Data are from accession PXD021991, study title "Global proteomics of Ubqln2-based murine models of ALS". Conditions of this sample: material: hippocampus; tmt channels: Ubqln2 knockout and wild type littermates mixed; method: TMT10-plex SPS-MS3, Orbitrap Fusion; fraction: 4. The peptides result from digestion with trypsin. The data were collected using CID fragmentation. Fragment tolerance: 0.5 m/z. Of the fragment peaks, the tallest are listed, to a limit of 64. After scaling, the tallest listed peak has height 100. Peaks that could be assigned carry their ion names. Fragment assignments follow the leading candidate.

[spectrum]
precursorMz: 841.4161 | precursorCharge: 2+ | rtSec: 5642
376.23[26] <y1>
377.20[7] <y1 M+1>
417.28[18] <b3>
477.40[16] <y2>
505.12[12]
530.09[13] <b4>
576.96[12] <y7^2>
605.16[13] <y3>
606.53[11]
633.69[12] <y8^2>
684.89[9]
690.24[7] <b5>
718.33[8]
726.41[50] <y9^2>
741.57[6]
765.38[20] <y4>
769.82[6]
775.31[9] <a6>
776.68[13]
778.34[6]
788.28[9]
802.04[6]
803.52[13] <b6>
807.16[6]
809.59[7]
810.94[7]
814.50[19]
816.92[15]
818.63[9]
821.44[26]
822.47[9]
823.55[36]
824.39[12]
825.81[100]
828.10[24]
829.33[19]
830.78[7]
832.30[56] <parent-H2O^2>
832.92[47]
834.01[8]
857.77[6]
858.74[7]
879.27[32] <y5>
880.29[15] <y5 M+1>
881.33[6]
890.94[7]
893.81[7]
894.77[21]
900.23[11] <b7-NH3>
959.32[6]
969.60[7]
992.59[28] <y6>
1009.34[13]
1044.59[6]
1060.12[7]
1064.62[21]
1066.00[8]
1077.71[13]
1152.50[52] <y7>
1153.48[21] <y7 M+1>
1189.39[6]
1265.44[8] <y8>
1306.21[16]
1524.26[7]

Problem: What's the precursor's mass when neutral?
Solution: Subtract 1.00728 from the m/z and multiply the result by 2: 1680.818 Da.

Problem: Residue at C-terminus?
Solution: K, lysine.

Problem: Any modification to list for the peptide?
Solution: Yes, specifically carbamidomethylation on C5, carbamidomethylation on C8 and a TMT 6/10/11-plex tag on K11.

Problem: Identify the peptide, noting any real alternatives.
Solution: TEWLC(cam)LNC(cam)QTK(tmt), very high

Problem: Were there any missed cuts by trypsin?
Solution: No missed cleavages.

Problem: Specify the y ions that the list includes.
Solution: y1, y2, y3, y4, y5, y6, y7, y8 and y9.

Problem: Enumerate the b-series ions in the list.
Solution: b3, b4, b5 and b6.

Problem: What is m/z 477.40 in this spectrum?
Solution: That peak, m/z 477.40, is y2: the last 2 residues (TK), charge 1+.